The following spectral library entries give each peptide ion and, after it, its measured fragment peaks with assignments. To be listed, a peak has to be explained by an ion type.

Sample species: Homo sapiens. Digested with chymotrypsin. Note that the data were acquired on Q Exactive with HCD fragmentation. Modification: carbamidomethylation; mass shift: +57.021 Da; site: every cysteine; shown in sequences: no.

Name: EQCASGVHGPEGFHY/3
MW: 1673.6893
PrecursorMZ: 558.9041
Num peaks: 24
120.081 77 immonium F
133.043 49 immonium C(cam)
136.076 100 immonium Y
182.081 44 y1
216.098 11 int(ASG)
230.114 11 a2
240.098 71 b2-H2O
241.081 12 b2-NH3
258.108 15 b2
319.140 57 y2
375.166 52 y6 2+
381.189 11 int(SGVH)
400.129 36 b3-H2O
472.207 63 y8 2+
473.201 10 y13 3+
550.247 30 y10 2+
593.767 68 y11 2+
629.285 42 y12 2+
700.290 10 y13-H2O 2+
700.792 11 y13-H2O 2+ isotope
709.300 53 y13 2+
749.323 23 y6
806.347 66 y7
943.403 34 y8
Posterior probability: 99%

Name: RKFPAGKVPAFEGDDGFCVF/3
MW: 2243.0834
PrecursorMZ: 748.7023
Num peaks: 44
120.081 100 immonium F
133.043 54 immonium C(cam)
141.102 6 int(PA-CO)
166.086 54 y1
169.097 11 int(PA)
177.102 2 int(GF-CO)
186.124 3 int(GK)
205.097 4 int(GF)
232.111 17 int(CV-CO)
260.106 15 int(CV)
265.154 30 y2
277.118 3 int(FE)
285.203 4 b2
393.243 8 b7 2+
425.185 6 y3
432.273 11 b3
433.772 6 b8-H2O 2+
442.776 18 b8 2+
445.209 7 int(PAFE)
491.305 2 b9 2+
526.822 5 b10 2+
600.357 15 b5
617.255 7 int(PAFEGD)
657.380 3 b6
664.876 14 b12 2+
693.388 3 b13 2+
693.888 3 b13 2+ isotope
750.903 13 b14 2+
751.401 14 b14 2+ isotope
785.483 6 b7
799.406 6 b15-H2O 2+
799.912 6 b15-H2O 2+ isotope
808.415 23 b15 2+
827.920 8 b16-H2O 2+
836.925 66 b16 2+
856.554 6 a8
884.547 27 b8
901.452 12 b17-H2O 2+
910.460 66 b17 2+
910.961 81 b17 2+ isotope
981.469 6 b18-H2O 2+
990.475 46 b18 2+
1040.016 11 b19 2+
1199.698 3 b11
Posterior probability: 99%

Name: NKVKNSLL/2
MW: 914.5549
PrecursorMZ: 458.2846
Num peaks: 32
132.102 100 y1
225.135 16 b2-H2O
226.118 81 b2-NH3
243.145 58 b2
245.187 20 y2
315.167 19 int(NSL)
324.202 16 b3-H2O
325.188 12 b3-NH3
327.684 9 b6-NH3 2+
336.195 10 b6 2+
342.213 51 b3
383.732 17 b7-H2O 2+
384.227 20 b7-NH3 2+
392.738 31 b7 2+
401.262 26 y7 2+
429.245 12 int(VKNS)
443.262 21 int(KNSL)
449.772 36 parent-NH3 2+
470.308 12 b4
557.334 11 y5-NH3
566.342 8 b5-H2O
567.325 13 b5-NH3
574.357 58 y5
584.352 13 b5
653.378 10 b6-H2O
654.361 14 b6-NH3
671.381 27 b6
673.424 90 y6
766.462 6 b7-H2O
767.447 25 b7-NH3
784.469 30 b7
801.516 7 y7
Posterior probability: 99%

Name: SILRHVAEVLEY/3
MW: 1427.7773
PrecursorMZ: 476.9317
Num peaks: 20
136.076 66 immonium Y
173.128 35 a2
182.081 67 y1
183.113 4 b2-H2O
201.122 11 b2
293.112 15 y2-H2O
300.156 4 int(VAE)
304.187 2 b5 2+
353.722 6 b6 2+
389.239 21 b7 2+
453.761 100 b8 2+
470.304 2 b4
503.296 46 b9 2+
607.369 7 b5
706.429 8 b6
777.472 6 b7
878.514 3 a8
906.513 25 b8
977.593 3 a9
1005.588 16 b9
Posterior probability: 99%

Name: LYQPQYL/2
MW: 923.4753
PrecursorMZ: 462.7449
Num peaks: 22
132.102 34 y1
136.076 100 immonium Y
198.124 5 int(QP-CO)
226.118 38 int(QP)
249.159 23 a2
264.135 2 int(YQ-CO)
277.155 15 b2
292.129 8 int(YQ)
295.165 21 y2
354.176 5 int(QPQ)
377.219 1 a3
387.203 1 b3-H2O
389.181 14 int(YQP)
405.213 32 b3
474.273 3 a4
485.238 1 b4-NH3
502.266 7 b4
517.241 1 int(YQPQ)
520.279 6 y4
613.299 3 b5-NH3
630.323 9 b5
793.393 3 b6
Posterior probability: 99%